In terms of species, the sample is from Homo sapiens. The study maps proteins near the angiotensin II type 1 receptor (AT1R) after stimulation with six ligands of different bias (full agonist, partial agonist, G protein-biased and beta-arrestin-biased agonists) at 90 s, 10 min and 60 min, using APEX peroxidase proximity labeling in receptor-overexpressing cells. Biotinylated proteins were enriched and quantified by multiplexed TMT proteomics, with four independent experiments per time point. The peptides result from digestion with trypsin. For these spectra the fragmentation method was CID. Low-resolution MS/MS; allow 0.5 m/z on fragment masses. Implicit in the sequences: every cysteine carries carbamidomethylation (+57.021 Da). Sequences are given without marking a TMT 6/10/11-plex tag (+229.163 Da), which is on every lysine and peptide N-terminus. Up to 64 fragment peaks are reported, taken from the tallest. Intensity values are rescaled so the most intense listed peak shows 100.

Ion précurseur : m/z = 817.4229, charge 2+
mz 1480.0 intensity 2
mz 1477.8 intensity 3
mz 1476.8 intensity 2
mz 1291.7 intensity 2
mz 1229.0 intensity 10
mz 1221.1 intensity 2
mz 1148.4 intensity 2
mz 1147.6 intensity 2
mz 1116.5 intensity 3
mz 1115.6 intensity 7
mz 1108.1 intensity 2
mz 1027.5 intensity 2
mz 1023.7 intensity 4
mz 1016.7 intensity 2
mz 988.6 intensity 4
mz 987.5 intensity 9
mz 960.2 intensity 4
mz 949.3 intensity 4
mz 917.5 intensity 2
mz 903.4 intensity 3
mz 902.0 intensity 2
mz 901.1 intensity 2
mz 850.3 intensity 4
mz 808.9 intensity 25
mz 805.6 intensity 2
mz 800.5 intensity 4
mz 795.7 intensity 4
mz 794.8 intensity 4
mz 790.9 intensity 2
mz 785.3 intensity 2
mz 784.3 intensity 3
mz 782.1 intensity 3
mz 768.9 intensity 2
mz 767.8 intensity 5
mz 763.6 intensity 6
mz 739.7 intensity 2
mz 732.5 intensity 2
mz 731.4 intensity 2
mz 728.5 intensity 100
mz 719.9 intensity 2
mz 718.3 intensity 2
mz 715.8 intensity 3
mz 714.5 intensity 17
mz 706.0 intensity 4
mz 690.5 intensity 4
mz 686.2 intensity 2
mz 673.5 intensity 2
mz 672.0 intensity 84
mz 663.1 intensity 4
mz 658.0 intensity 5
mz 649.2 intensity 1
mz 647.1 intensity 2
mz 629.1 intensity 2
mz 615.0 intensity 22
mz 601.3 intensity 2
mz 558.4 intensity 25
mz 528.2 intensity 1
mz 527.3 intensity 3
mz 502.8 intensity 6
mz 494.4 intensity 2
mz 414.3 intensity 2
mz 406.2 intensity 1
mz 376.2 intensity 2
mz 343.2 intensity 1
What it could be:
- IALYCHQLNIC [secure]
Molecular formula: C69[13C]4H117N18[15N]O19S2
Theoretical neutral mass: 1632.8319 Da
Error: -0.4 ppm
Share of listed intensity explained: 64%
Bonds covered: 9 of 10
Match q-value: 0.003
Neutral mass: 1632.831 Da
Order taken from the database: A2-L3
Ion assignments:
y6	784.3
y10	1291.7
b3	527.3
b4	690.5
b5	850.3
b6	987.5
b7	1115.6
b7++	558.4
b8	1229.0
b8++	615.0
b9++	672.0
b10++	728.5
b3 M+1	528.2
y6 M+1	785.3
b6 M+1	988.6
b7 M+1	1116.5